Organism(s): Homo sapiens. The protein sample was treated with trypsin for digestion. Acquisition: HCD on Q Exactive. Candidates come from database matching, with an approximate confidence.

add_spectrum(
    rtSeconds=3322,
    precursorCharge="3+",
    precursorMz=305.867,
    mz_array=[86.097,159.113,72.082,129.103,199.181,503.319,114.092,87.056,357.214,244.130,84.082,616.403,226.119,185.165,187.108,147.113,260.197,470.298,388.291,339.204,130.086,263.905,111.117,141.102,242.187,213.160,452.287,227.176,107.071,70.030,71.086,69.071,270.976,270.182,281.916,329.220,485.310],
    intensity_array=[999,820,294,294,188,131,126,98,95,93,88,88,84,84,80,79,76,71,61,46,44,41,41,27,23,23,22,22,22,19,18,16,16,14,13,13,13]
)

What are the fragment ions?
m/z 86.097: immonium L/I
m/z 159.113: a2
m/z 72.082: immonium V
m/z 129.103: y1-H2O
m/z 199.181: internal LL-CO
m/z 503.319: y4
m/z 357.214: internal LDK
m/z 244.130: internal DK
m/z 84.082: immonium K-NH3
m/z 616.403: y5
m/z 185.165: internal VL-CO
m/z 187.108: b2
m/z 147.113: y1
m/z 260.197: y2
m/z 470.298: internal LLDK
m/z 388.291: y3
m/z 130.086: y1-NH3
m/z 242.187: y2-H2O
m/z 213.160: internal VL
m/z 227.176: internal LL
m/z 485.310: y4-H2O

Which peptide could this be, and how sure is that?
- SVLLDKIK [99%]

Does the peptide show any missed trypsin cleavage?
1, namely after K6.